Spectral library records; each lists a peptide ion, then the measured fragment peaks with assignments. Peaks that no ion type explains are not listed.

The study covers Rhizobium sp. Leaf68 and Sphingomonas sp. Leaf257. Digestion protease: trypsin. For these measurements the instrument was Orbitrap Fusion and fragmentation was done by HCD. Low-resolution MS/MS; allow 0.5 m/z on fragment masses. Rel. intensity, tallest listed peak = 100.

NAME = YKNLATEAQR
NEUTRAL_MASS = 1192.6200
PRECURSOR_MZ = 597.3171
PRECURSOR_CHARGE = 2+
175.1 ... 16 y1; 274.1 ... 7 b2-H2O; 275.2 ... 8 b2-NH3; 292.2 ... 45 b2; 357.1 ... 8 y3-NH3
374.1 ... 16 y3; 389.2 ... 9 b3-NH3; 406.3 ... 23 b3; 491.3 ... 8 a4; 502.2 ... 7 b4-NH3
503.2 ... 15 y4; 516.1 ... 34 y9²⁺; 519.2 ... 10 b4; 588.6 ... 31 prec-H2O²⁺; 604.3 ... 47 y5
605.3 ... 20 y5 13C; 675.3 ... 82 y6; 676.4 ... 38 y6 13C; 788.5 ... 39 y7; 789.4 ... 22 y7 13C
885.5 ... 15 y8-NH3; 886.5 ... 7 y8-NH3 13C; 902.5 ... 100 y8
Confidence: 99%

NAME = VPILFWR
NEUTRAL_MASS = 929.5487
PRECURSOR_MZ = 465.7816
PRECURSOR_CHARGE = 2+
159.1 ... 1 imm W; 169.1 ... 14 a2; 175.1 ... 7 y1; 197.1 ... 11 b2; 310.2 ... 3 b3
344.1 ... 5 y2-NH3; 361.3 ... 6 y2; 416.3 ... 39 y6²⁺; 423.4 ... 1 b4; 491.2 ... 4 y3-NH3
508.3 ... 33 y3; 509.3 ... 3 y3 13C; 604.4 ... 2 y4-NH3; 621.4 ... 100 y4; 622.4 ... 14 y4 13C
734.4 ... 48 y5; 735.4 ... 8 y5 13C; 831.5 ... 16 y6; 832.5 ... 3 y6 13C
Confidence: 99%

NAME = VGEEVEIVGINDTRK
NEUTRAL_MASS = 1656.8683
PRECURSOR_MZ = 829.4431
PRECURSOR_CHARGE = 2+
157.1 ... 10 b2; 286.2 ... 19 b3; 387.2 ... 10 a4; 397.2 ... 15 b4-H2O; 415.2 ... 49 b4
416.2 ... 13 b4 13C; 486.3 ... 14 a5; 496.3 ... 9 b5-H2O; 514.3 ... 16 b5; 519.3 ... 18 y4
615.3 ... 13 a6 or y5-H2O; 622.5 ... 10 y11²⁺; 625.4 ... 7 b6-H2O; 633.4 ... 68 y5; 634.3 ... 26 y5 13C
643.3 ... 27 b6; 644.3 ... 12 b6 13C; 687.2 ... 11 y12²⁺; 728.4 ... 9 y6-H2O or a7; 738.4 ... 8 b7-H2O
742.4 ... 8 y13-H2O²⁺; 746.5 ... 18 y6; 747.4 ... 9 y6 13C; 756.4 ... 29 b7; 757.4 ... 17 b7 13C
785.5 ... 10 y7-H2O; 803.5 ... 100 y7; 804.5 ... 46 y7 13C; 820.8 ... 15 prec-H2O²⁺; 855.4 ... 8 b8
902.5 ... 77 y8; 903.5 ... 33 y8 13C; 912.6 ... 8 b9; 1015.6 ... 26 y9; 1144.7 ... 11 y10
1145.7 ... 10 y10 13C
Confidence: 99%

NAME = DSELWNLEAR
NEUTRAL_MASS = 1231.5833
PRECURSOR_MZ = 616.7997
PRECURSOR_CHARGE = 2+
157.0 ... 6 y1-H2O; 159.0 ... 8 imm W; 175.1 ... 23 y1 or a2; 185.0 ... 16 b2-H2O; 203.1 ... 12 b2
228.1 ... 12 y2-H2O; 246.1 ... 27 y2; 314.2 ... 53 b3-H2O; 332.1 ... 45 b3; 375.2 ... 18 y3
427.3 ... 7 b4-H2O; 445.2 ... 9 b4; 488.2 ... 21 y4; 489.1 ... 5 y4 13C; 585.3 ... 10 y5-NH3
602.3 ... 60 y5; 603.2 ... 12 y5 13C; 608.1 ... 9 prec-H2O²⁺; 788.4 ... 100 y6; 789.4 ... 22 y6 13C
901.6 ... 29 y7; 902.5 ... 8 y7 13C; 1030.6 ... 5 y8
Confidence: 99%

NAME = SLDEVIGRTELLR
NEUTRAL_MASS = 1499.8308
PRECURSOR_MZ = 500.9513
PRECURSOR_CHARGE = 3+
173.1 ... 58 a2; 175.1 ... 8 y1; 201.1 ... 11 b2; 316.2 ... 3 b3; 401.3 ... 3 y3
422.8 ... 9 y7²⁺; 479.5 ... 16 y8²⁺; 528.9 ... 22 y9²⁺; 584.5 ... 5 y10-H2O²⁺; 593.5 ... 40 y10²⁺
631.4 ... 3 y5; 641.8 ... 3 y11-H2O²⁺; 650.8 ... 100 y11²⁺; 707.6 ... 5 y12²⁺; 827.5 ... 5 y7-NH3
828.5 ... 1 y7-NH3 13C; 940.6 ... 3 y8-NH3
Confidence: 99%